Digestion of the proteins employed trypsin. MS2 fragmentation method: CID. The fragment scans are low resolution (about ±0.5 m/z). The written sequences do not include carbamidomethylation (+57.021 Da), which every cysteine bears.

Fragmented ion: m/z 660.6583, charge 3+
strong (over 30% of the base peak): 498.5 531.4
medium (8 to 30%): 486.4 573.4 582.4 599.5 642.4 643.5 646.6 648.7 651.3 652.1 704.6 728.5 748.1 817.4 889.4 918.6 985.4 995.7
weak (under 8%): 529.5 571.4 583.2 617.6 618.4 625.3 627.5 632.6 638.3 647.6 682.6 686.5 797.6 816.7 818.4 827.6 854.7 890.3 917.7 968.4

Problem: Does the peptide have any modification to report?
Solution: Yes, the peptide carries acetylation on the N-terminus.

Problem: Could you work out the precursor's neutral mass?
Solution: The expression (m/z − 1.00728) × 3 evaluates to 1978.953 Da.

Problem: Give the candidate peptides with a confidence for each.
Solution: (+42.01)-TENWDEPAPAVELPEIK, firm

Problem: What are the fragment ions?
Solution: 486.4 [y4], 498.5 [y9++], 573.4 [b4 or y11-H2O++], 582.4 [y11++ or y5-NH3], 599.5 [y5], 704.6 [y13++], 728.5 [y6], 748.1 [b13++], 797.6 [y14++], 817.4 [b6], 818.4 [b6 13C], 827.6 [y7], 854.7 [y15++], 917.7 [b16++], 968.4 [b8-NH3], 985.4 [b8], 995.7 [y9]